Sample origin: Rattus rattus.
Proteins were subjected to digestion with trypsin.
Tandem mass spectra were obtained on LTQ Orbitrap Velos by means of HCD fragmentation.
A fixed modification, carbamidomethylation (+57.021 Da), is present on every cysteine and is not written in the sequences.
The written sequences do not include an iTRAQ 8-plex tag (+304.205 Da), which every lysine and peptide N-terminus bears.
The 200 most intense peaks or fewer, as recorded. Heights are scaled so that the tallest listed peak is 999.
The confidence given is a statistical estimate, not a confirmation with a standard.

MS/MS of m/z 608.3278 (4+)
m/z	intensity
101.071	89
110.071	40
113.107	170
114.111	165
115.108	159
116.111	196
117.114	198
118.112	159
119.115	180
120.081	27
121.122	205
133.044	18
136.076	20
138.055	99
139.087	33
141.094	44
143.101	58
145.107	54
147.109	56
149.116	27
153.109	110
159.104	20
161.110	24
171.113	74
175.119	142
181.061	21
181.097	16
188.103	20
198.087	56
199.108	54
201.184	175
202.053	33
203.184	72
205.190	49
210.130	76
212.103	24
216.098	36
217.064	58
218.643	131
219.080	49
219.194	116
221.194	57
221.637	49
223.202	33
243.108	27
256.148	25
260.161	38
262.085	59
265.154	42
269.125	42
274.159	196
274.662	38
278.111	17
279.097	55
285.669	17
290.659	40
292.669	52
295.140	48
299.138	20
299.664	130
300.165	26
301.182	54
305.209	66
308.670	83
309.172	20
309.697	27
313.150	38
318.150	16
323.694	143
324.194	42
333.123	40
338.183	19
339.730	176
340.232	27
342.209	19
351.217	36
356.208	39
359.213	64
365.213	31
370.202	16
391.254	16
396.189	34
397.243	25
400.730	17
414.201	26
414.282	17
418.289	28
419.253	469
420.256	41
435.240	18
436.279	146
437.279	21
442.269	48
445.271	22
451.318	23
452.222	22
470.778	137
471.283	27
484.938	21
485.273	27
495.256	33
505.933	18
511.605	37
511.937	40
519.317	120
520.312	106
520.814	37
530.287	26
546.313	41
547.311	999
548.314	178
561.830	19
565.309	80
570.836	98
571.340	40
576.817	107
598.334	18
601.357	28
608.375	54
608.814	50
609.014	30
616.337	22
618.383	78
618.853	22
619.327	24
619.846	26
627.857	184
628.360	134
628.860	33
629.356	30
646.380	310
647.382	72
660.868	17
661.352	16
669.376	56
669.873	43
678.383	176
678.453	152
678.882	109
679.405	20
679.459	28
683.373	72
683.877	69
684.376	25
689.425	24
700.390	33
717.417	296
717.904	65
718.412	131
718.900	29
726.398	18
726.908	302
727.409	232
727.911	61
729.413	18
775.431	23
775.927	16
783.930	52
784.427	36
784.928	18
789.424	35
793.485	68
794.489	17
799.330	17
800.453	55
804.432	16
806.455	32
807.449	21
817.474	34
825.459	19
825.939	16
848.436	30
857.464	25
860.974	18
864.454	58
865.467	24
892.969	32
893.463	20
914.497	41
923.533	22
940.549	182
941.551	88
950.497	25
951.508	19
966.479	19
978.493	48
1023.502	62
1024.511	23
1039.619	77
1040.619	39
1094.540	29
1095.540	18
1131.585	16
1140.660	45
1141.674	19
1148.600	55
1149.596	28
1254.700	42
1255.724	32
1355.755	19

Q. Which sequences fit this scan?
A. {"NQVAM[Oxidation]NPTNTVFDAKR": "99%"}

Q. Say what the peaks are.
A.
y1: 175.119
y3: 678.453
y3²⁺: 339.730
y4: 793.485
y4²⁺: 397.243
y5: 940.549
y5²⁺: 470.778
y6: 1039.619
y6²⁺: 520.312
y7: 1140.660
y7²⁺: 570.836
y8: 1254.700
y8²⁺: 627.857
y9: 1355.755
y9²⁺: 678.383
y10²⁺: 726.908
y10³⁺: 484.938
y11²⁺: 783.930
y13²⁺: 892.969
b1: 419.253
b2: 547.311
b3: 646.380
b4: 717.417
b5: 864.454
b6: 978.493
y5-NH3: 923.533
y7-H2O²⁺: 561.830
y8-H2O²⁺: 618.853
y9-H2O²⁺: 669.376
y10-H2O²⁺: 717.904
y12-H2O²⁺: 848.436
y13-CH4SO²⁺: 860.974
b2-NH3: 530.287
b4-NH3: 700.390
b5-CH4SO: 800.453
b6-CH4SO: 914.497
a1: 391.254
a2: 519.317
a3: 618.383
a4: 689.425
a6: 950.497
internal-VA: 171.113
internal-PT-H2O: 181.097
internal-TN-CO: 188.103
internal-TN-H2O: 198.087
internal-PT: 199.108
internal-NP: 212.103
internal-TN: 216.098
internal-AM[Oxidation]: 219.080
internal-M[Oxidation]N: 262.085
internal-NPT-H2O: 295.140
internal-NPT: 313.150
internal-VAM[Oxidation]: 318.150
internal-AM[Oxidation]N: 333.123
internal-PTNT: 414.201
Q immonium: 101.071
intact tag: 305.209
reporter ion: 113.107
reporter ion: 114.111
reporter ion: 115.108
reporter ion: 116.111
reporter ion: 117.114
reporter ion: 118.112
reporter ion: 119.115
reporter ion: 121.122
y3²⁺+i: 340.232
b1+i: 420.256
y5²⁺+i: 471.283
y10³⁺+i: 485.273
y6²⁺+i: 520.814
b2+i: 548.314
y7²⁺+i: 571.340
y8²⁺+i: 628.360
y8²⁺+2i: 628.860
y8²⁺+3i: 629.356
b3+i: 647.382
y9-H2O²⁺+i: 669.873
y9²⁺+i: 678.882
y3+i: 679.459
b4+i: 718.412
y10²⁺+i: 727.409
y10²⁺+2i: 727.911
y11²⁺+i: 784.427
y11²⁺+2i: 784.928
y4+i: 794.489
b5+i: 865.467
y13²⁺+i: 893.463
y5+i: 941.551
a6+i: 951.508
y6+i: 1040.619
y7+i: 1141.674
y8+i: 1255.724

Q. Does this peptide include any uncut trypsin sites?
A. The sequence shows 1: after K15.